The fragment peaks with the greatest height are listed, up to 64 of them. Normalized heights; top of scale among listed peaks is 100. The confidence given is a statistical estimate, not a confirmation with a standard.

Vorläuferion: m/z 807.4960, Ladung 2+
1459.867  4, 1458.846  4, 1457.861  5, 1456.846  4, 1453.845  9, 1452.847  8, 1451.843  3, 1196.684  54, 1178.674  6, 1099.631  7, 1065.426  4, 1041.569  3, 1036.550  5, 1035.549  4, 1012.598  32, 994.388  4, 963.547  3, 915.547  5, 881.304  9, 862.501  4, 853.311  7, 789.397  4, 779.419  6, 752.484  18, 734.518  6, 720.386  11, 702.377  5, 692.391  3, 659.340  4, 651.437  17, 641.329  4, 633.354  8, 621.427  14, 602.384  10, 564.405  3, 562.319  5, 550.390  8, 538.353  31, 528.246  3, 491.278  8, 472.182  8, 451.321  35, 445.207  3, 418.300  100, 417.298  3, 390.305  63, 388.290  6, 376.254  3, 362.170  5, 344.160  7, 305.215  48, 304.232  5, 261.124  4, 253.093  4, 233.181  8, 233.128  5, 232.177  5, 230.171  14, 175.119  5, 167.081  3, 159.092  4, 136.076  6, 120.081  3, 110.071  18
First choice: [TMTpro]-IPSPYTLSK[TMTpro]
Probability correct: 99%
PTMs: a TMTpro tag on the N-terminus and a TMTpro tag on K9
Formula: C63[13C]14H126N12[15N]4O20
Bonds covered: 8 of 8
Source protein: Calpain-7 (CAPN7, Q9Y6W3)
Location: 682-690
Observed mass: 1612.977 Da
Peak identities: 418.30 is b1, 390.31 is a1, 1196.68 is y8, 305.22 is whole tag, 451.32 is y1, 1012.60 is y6, 538.35 is y2, 752.48 is y4, 651.44 is y3, 602.38 is b3, 1099.63 is y7, 344.16 is internal PYT-H2O, 136.08 is imm. Y, 1178.67 is y8-H2O, 915.55 is y5, 233.13 is internal PY-CO, 362.17 is internal PYT, 261.12 is internal PY, 862.50 is b5, 659.34 is internal PSPYTL, 963.55 is b6, 445.21 is internal PSPY

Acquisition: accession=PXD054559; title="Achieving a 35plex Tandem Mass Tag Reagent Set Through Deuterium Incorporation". The sample under study is from Homo sapiens. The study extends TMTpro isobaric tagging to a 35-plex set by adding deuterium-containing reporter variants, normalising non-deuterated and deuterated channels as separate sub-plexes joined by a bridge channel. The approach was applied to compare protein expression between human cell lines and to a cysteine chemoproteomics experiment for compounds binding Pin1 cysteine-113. For digestion, trypsin was used. Fragmentation was done with HCD.